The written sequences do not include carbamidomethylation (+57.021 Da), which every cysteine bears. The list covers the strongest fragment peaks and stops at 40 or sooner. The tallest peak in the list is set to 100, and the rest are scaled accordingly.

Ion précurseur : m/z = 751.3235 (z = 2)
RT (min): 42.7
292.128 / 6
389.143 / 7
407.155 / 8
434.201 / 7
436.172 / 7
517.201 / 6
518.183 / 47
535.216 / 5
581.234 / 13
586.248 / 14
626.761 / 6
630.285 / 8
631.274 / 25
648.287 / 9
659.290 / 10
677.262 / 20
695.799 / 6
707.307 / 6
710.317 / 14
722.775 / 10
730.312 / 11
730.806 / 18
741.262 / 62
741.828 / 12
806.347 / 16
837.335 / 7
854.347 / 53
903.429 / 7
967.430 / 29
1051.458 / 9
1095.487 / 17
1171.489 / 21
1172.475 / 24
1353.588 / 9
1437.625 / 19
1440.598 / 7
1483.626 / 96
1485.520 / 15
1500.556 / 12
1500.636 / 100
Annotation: 434.201 is y4, 581.234 is y5 +M(ox), 741.262 is y6 +C, 854.347 is y7 +L, 967.430 is y8 +L, 1095.487 is y9 +Q, 407.155 is b3 +QDY, 535.216 is b4 +Q, 677.262 is y6-CH4SO, 903.429 is y8-CH4SO, 389.143 is b3-H2O, 517.201 is b4-H2O, 518.183 is b4-NH3, 630.285 is b5-H2O, 631.274 is b5-NH3
Possible peptides:
1) QDYQLLCM(ox)DGSR (0.99)
Backbone bonds with an ion: 6 of 11
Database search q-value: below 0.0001

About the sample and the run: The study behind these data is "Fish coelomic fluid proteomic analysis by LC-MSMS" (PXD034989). Whole fluids stacked on NuPAGE gel and in-gel trypsin digested; HPLC fractions digested in solution. nanoLC on Aurora C18 column with 120 min (fluids) or 40 min (fractions) gradient, timsTOF Pro PASEF DDA. The protease used was trypsin. The mass spectrometer was timsTOF Pro.